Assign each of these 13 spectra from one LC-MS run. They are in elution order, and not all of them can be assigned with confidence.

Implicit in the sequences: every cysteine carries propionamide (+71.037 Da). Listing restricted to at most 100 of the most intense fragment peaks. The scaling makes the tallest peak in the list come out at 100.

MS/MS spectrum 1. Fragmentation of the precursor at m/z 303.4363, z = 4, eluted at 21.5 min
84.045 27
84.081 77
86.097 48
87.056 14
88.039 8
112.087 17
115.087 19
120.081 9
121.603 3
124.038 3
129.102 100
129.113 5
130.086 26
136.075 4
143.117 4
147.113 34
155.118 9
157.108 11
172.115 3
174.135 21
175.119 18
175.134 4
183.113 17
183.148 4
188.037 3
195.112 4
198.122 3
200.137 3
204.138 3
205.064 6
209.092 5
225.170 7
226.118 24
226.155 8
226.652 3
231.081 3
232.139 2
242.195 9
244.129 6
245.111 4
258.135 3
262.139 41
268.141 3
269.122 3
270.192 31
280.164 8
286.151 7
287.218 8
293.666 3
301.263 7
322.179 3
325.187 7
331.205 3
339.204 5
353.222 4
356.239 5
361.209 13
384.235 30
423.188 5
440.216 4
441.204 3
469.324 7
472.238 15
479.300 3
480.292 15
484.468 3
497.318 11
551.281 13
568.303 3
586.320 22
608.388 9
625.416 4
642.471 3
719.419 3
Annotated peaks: none made
Potential peptides: no peptide assigned

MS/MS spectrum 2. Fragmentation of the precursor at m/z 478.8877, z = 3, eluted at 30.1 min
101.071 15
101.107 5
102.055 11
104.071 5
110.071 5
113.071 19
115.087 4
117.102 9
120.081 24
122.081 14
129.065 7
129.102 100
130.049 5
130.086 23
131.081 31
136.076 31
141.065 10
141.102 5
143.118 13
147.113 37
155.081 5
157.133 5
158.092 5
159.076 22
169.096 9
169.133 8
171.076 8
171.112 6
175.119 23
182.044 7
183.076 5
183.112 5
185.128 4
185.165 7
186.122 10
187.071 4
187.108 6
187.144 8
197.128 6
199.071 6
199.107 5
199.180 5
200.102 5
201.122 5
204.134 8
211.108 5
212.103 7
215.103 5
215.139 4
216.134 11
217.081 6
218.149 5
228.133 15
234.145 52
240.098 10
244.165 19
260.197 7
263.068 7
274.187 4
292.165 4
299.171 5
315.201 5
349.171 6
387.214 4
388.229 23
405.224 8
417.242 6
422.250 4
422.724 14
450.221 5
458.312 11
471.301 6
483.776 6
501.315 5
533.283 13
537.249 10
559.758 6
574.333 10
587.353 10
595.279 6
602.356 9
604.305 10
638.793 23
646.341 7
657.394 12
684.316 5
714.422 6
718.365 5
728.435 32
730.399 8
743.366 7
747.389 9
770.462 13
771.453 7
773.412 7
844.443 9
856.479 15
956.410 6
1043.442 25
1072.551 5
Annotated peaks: 147.113 -> y1 +K | 234.145 -> y2 +S | 349.171 -> y3 +D | 450.221 -> y4 +T | 537.249 -> y5 +S | 684.316 -> y6 +F | 559.758 -> y9^2+ +DRY | 595.279 -> y10^2+ +A | 638.793 -> y11^2+ +S | 159.076 -> b2 +GT | 129.102 -> y1-H2O | 130.086 -> y1-NH3 | 216.134 -> y2-H2O | 141.065 -> b2-H2O | 131.081 -> a2 | 101.107 -> imm(K) | 120.081 -> imm(F) | 136.076 -> imm(Y)
Potential peptides:
1) GTSADRYFSTDSK | 99%
Share of listed intensity explained: 37% | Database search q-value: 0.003

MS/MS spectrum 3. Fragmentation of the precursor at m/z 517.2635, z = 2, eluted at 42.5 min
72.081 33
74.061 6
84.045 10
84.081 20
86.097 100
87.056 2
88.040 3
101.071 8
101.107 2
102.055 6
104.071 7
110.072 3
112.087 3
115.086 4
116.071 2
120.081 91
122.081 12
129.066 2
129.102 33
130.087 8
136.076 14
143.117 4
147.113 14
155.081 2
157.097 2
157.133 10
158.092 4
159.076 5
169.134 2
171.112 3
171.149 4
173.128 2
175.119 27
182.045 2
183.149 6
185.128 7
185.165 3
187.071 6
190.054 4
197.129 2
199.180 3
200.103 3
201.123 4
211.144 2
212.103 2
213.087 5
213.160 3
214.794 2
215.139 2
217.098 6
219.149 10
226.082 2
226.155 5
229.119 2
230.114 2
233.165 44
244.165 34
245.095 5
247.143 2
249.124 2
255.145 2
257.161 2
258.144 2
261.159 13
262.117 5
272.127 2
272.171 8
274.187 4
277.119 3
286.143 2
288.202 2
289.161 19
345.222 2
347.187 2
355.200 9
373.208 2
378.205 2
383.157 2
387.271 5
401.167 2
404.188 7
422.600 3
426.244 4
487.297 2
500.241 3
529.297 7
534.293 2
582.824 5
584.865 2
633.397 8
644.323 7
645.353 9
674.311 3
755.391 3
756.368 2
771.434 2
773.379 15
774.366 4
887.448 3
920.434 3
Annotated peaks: 147.113 -> y1 +K | 244.165 -> y2 +P | 373.208 -> y3 +E | 529.297 -> y5 +GV | 644.323 -> y6 +D | 920.434 -> y8 +FE | 261.159 -> b2 +LF | 129.102 -> y1-H2O | 130.087 -> y1-NH3 | 226.155 -> y2-H2O | 355.200 -> y3-H2O | 233.165 -> a2 | 157.097 -> GV internal | 201.123 -> VE-CO internal | 229.119 -> VE internal | 249.124 -> FE-CO internal | 277.119 -> FE internal | 401.167 -> EDGV internal | 72.081 -> imm(V) | 84.045 -> imm(E-H2O) | 84.081 -> imm(K-NH3) | 86.097 -> imm(L/I) | 88.040 -> imm(D) | 101.107 -> imm(K) | 102.055 -> imm(E) | 120.081 -> imm(F)
Potential peptides:
1) LFEDGVEPK | 95%
Share of listed intensity explained: 57% | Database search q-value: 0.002

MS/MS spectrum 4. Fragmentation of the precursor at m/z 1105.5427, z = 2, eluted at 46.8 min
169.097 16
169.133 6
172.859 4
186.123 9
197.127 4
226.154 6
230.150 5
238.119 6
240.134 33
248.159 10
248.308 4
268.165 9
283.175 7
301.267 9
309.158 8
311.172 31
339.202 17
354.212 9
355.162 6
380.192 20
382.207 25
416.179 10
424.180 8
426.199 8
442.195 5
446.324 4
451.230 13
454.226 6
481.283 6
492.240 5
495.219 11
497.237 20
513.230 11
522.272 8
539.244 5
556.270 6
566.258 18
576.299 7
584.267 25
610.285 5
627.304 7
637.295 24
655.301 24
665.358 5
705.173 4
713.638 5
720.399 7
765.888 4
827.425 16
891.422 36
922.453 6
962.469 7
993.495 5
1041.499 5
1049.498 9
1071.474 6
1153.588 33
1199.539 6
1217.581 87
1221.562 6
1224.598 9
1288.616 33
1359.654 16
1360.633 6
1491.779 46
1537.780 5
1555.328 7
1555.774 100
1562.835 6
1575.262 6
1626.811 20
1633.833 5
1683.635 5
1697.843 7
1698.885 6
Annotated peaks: none made
Potential peptides: none found

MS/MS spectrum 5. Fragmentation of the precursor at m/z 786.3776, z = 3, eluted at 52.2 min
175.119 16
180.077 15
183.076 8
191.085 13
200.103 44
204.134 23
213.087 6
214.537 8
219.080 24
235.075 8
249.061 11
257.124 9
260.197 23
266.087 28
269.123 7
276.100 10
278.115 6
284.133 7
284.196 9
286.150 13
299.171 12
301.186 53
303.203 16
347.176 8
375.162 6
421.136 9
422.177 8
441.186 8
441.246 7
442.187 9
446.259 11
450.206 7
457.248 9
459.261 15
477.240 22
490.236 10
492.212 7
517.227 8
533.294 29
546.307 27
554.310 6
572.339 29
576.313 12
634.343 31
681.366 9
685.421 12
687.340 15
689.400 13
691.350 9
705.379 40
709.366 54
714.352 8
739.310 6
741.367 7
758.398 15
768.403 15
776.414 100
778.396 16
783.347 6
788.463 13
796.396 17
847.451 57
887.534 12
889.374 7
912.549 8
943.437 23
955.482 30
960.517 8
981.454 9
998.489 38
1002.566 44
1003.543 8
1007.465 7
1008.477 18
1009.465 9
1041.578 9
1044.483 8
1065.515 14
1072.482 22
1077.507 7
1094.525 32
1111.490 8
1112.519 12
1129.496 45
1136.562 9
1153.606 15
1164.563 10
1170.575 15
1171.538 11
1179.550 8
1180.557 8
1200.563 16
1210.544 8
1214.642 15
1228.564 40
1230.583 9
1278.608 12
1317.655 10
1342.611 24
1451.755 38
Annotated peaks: none made
Potential peptides: no reliable match

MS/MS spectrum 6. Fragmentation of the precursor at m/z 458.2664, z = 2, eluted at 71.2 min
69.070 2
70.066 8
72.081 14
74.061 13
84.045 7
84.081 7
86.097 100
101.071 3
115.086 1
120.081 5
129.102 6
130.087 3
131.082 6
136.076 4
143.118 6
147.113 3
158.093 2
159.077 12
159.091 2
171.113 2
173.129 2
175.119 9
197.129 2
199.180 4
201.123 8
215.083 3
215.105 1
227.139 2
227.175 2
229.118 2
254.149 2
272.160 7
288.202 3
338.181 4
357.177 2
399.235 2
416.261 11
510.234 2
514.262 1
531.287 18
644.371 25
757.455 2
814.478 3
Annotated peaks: 175.119 -> y1 +R | 531.287 -> y4 +EQV | 644.371 -> y5 +L | 814.478 -> y7 +VA | 201.123 -> b2 +TV | 272.160 -> b3 +A | 158.093 -> y1-NH3 | 514.262 -> y4-NH3 | 254.149 -> b3-H2O | 74.061 -> a1 | 173.129 -> a2 | 143.118 -> VA-CO internal | 171.113 -> VA internal | 357.177 -> EQV internal | 72.081 -> imm(V) | 84.045 -> imm(E-H2O) | 86.097 -> imm(L/I) | 101.071 -> imm(Q)
Potential peptides:
1) TVALEQVR | 75%
2) other | 25%

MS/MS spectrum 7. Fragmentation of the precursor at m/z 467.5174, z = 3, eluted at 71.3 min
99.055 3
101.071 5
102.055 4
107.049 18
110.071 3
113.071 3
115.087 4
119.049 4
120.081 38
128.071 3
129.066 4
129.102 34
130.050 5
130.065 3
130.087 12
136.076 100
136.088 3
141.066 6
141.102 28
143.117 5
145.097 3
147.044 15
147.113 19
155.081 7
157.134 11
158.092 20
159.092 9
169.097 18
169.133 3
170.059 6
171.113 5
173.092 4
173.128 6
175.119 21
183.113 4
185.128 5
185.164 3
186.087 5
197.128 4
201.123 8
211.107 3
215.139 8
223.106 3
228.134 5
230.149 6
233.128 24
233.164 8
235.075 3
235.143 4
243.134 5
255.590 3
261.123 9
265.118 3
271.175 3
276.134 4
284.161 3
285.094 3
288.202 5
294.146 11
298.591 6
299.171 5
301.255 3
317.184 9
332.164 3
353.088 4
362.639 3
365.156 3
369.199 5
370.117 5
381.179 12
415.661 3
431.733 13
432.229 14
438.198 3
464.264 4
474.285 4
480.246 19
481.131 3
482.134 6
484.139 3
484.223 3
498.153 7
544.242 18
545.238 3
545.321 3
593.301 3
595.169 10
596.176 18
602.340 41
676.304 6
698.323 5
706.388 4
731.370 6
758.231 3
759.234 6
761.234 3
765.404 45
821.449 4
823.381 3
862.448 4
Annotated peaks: none made
Potential peptides: none found

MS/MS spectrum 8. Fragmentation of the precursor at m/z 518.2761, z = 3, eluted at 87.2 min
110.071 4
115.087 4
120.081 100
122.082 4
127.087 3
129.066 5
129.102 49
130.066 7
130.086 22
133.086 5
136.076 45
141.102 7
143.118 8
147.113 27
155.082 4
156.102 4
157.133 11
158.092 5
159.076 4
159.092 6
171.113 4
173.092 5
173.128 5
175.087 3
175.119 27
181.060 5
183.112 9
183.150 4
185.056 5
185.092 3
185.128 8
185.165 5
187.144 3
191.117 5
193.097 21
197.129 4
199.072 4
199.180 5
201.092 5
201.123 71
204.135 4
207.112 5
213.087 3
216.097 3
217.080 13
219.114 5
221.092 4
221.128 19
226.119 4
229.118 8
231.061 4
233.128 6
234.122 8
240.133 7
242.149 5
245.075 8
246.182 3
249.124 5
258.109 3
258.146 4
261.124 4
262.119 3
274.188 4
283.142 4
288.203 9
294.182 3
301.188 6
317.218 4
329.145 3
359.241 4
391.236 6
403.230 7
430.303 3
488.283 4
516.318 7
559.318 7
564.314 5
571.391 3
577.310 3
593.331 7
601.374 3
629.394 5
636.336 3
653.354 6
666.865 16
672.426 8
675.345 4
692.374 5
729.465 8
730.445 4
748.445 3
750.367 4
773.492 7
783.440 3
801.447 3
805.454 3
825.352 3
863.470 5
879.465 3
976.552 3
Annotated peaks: 175.119 -> y1 +R | 403.230 -> y3 +VE | 516.318 -> y4 +L | 629.394 -> y5 +L | 593.331 -> y10^2+ | 666.865 -> y11^2+ +F | 221.092 -> b2 +GY | 825.352 -> b7 | 158.092 -> y1-NH3 | 193.097 -> a2 | 120.081 -> imm(F) | 136.076 -> imm(Y)
Potential peptides:
1) GYFADRDVLLVER | 85%
2) other | 15%
Share of listed intensity explained: 29% | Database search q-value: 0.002

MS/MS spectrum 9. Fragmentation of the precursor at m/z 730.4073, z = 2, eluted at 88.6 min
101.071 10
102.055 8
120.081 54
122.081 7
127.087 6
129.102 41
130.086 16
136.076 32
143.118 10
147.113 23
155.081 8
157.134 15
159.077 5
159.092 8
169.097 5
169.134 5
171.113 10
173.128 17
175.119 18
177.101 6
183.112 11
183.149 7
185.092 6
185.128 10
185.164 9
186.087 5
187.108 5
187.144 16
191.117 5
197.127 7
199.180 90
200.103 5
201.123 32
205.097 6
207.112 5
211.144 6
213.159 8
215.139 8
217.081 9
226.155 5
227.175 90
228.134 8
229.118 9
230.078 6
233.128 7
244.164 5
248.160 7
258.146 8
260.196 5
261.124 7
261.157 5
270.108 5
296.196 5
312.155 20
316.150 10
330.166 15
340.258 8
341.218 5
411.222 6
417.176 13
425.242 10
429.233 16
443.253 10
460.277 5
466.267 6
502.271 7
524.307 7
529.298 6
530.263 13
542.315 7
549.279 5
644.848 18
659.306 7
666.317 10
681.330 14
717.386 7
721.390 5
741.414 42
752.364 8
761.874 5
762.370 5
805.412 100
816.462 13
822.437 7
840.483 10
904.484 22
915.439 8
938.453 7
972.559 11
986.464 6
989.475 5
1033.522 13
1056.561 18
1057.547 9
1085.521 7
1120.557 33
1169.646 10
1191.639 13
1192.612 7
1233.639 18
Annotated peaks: 147.113 -> y1 +K | 460.277 -> y4 +AIE | 805.412 -> y7 +PTM(ox) | 904.484 -> y8 +V | 1033.522 -> y9 +E | 1120.557 -> y10 +S | 1233.639 -> y11 +L | 227.175 -> b2 +IL | 340.258 -> b3 +L | 129.102 -> y1-H2O | 130.086 -> y1-NH3 | 258.146 -> y2-H2O | 443.253 -> y4-NH3 | 741.414 -> y7-CH4SO | 840.483 -> y8-CH4SO | 1056.561 -> y10-CH4SO | 1169.646 -> y11-CH4SO | 199.180 -> a2 | 312.155 -> LSE-H2O internal | 316.150 -> SEV internal | 330.166 -> LSE internal | 429.233 -> LSEV internal | 530.263 -> PTM(ox)AI internal | 659.306 -> PTM(ox)AIE internal | 102.055 -> imm(E)
Potential peptides:
1) ILLSEVPTM(ox)AIEK | 98%
Share of listed intensity explained: 48% | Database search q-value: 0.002

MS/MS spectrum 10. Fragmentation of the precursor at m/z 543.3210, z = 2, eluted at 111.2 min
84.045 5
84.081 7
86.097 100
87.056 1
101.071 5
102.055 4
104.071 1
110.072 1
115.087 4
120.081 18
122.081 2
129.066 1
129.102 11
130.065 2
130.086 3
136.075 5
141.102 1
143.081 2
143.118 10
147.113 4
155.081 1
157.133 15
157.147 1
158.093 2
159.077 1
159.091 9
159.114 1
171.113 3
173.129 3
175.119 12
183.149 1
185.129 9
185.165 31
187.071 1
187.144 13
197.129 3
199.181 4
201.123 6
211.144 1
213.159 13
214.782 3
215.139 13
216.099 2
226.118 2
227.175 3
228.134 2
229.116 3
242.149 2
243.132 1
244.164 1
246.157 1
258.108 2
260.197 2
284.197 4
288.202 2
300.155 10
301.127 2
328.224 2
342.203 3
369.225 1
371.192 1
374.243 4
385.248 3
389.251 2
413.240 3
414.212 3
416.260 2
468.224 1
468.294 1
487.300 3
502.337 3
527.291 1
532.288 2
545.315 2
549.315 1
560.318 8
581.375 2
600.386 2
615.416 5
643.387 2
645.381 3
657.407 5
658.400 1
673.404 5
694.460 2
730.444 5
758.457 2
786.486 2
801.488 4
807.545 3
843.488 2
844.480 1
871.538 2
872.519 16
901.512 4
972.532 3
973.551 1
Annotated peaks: 175.119 -> y1 +R | 288.202 -> y2 +I | 416.260 -> y3 +Q | 673.404 -> y5 +KE | 786.486 -> y6 +L | 171.113 -> b2 +VA | 300.155 -> b3 +E | 413.240 -> b4 +L | 158.093 -> y1-NH3 | 527.291 -> y4-H2O | 143.118 -> a2 | 371.192 -> EQI internal | 84.045 -> imm(E-H2O) | 84.081 -> imm(K-NH3) | 86.097 -> imm(L/I) | 101.071 -> imm(Q) | 102.055 -> imm(E)
Potential peptides:
1) VAELKEQIR | 80%
2) other | 20%

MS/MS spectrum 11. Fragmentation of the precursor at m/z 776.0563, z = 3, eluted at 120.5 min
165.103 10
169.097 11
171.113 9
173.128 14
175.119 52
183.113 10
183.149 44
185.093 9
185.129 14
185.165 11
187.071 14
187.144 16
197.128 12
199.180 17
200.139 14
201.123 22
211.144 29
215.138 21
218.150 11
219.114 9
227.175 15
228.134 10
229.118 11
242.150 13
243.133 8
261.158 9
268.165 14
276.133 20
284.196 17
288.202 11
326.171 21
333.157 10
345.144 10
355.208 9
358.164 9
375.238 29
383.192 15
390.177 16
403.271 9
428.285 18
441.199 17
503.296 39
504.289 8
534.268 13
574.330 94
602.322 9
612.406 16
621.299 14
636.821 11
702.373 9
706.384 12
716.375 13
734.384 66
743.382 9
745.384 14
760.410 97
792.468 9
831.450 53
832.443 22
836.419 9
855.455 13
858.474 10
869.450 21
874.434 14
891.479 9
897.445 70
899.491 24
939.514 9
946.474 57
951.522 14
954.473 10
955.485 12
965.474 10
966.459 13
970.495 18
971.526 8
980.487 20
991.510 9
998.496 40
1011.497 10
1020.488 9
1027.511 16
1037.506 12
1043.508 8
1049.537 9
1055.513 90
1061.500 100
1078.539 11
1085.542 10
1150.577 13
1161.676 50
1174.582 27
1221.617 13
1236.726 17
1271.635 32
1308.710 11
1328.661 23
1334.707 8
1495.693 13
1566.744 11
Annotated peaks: none made
Potential peptides: unidentified

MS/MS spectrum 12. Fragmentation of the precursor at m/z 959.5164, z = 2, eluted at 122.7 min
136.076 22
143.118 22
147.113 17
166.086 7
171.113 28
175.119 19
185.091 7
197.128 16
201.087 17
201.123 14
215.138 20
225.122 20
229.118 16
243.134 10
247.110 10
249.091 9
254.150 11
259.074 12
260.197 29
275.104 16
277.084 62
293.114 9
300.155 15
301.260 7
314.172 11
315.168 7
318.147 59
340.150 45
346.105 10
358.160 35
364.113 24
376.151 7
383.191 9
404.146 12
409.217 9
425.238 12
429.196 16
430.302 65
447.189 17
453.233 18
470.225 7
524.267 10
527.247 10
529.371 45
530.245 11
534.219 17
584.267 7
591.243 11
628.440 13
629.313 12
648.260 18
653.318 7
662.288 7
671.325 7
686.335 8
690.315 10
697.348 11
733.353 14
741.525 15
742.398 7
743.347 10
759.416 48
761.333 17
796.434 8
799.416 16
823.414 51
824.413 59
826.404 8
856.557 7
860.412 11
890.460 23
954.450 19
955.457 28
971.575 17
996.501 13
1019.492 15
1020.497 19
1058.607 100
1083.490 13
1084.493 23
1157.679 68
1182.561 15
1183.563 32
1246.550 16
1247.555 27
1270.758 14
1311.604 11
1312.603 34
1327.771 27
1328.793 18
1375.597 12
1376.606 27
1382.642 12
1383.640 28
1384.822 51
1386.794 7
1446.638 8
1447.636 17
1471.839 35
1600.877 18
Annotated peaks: none made
Potential peptides: none found

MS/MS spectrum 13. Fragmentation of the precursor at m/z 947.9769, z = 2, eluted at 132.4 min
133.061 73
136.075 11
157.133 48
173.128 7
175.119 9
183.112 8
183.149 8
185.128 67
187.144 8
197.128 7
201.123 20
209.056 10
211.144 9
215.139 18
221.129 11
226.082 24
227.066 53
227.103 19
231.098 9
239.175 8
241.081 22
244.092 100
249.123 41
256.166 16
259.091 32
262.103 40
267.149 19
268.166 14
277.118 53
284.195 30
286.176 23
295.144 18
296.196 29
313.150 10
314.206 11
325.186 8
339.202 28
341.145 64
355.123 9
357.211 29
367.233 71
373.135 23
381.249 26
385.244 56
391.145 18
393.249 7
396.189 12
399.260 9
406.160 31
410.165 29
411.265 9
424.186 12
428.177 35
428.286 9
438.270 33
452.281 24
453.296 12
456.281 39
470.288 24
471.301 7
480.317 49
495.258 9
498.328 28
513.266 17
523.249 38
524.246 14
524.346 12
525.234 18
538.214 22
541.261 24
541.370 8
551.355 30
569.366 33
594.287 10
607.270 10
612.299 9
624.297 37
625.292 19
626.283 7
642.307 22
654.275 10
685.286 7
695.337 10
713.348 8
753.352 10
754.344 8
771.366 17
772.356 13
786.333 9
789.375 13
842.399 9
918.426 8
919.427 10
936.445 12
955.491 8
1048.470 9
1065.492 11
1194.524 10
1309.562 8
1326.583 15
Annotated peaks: 133.061 -> y1 +N | 262.103 -> y2 +E | 391.145 -> y3 +E | 538.214 -> y4 +F | 685.286 -> y5 +F | 786.333 -> y6 +T | 1326.583 -> y11 | 185.128 -> b2 +AI | 284.195 -> b3 +V | 385.244 -> b4 +T | 498.328 -> b5 +L | 569.366 -> b6 +A | 244.092 -> y2-H2O | 373.135 -> y3-H2O | 1309.562 -> y11-NH3 | 367.233 -> b4-H2O | 480.317 -> b5-H2O | 551.355 -> b6-H2O | 157.133 -> a2 | 541.370 -> a6 | 268.166 -> TLA-H2O internal | 286.176 -> TLA internal | 296.196 -> IVT-H2O internal | 314.206 -> IVT internal | 341.145 -> PEN internal | 396.189 -> TFF internal | 406.160 -> FEE internal | 424.186 -> FFE internal | 428.177 -> PENS internal | 525.234 -> TFFE internal | 541.261 -> PENSI internal | 642.307 -> PENSIT internal
Potential peptides:
1) AIVTLAPENSITFFEEN | 99%
Share of listed intensity explained: 48% | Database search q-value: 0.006

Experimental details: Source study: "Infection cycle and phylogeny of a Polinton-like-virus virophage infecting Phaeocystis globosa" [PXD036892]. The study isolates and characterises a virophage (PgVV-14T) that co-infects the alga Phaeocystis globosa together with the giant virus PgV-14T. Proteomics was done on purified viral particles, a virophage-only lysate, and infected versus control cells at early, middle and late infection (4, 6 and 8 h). Digested with trypsin. Fragmentation was done with HCD.